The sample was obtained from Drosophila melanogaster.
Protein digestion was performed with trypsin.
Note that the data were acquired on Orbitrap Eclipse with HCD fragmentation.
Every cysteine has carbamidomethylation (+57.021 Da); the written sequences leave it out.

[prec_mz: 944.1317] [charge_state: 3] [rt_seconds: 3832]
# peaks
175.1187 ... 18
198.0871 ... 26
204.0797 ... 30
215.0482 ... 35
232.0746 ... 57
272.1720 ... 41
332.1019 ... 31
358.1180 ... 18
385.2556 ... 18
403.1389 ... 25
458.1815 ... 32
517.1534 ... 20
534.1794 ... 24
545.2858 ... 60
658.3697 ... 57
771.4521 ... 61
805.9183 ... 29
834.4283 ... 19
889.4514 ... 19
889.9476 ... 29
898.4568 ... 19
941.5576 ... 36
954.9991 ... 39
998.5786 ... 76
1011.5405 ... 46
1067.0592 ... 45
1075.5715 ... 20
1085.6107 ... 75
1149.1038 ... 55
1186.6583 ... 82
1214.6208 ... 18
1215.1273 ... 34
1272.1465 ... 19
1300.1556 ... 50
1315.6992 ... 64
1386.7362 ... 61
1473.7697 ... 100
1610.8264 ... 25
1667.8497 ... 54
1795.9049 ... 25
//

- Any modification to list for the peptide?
  No modification to report.

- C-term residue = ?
  Residue: arginine (R).

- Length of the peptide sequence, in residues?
  The peptide has 26 residues.

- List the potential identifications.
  {"ACGNMFQLLQGHSAETSGGLLICLPR": 0.99}

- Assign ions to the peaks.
  y1 175.1187, y2 272.1720, y3 385.2556, y4 545.2858, y5 658.3697, y6 771.4521, y8 941.5576, y9 998.5786, y10 1085.6107, y11 1186.6583, y12 1315.6992, y13 1386.7362, y14 1473.7697, y15 1610.8264, y15^2+ 805.9183, y16 1667.8497, y16^2+ 834.4283, y17 1795.9049, y17^2+ 898.4568, y18^2+ 954.9991, y19^2+ 1011.5405, y20^2+ 1075.5715, y21^2+ 1149.1038, y22^2+ 1214.6208, y24^2+ 1300.1556, b2 232.0746, b4 403.1389, b5 534.1794, y17-H2O^2+ 889.4514, y17-NH3^2+ 889.9476, y20-NH3^2+ 1067.0592, b5-NH3 517.1534, a2 204.0797, internal CGN 332.1019, y22^2+ isotope 1215.1273

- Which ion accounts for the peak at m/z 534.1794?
  The ion at m/z 534.1794 is b5, corresponding to the first 5 residues (ACGNM), charge 1+.

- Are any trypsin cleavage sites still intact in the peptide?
  Missed sites: 0.

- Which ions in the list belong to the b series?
  b2, b4 and b5.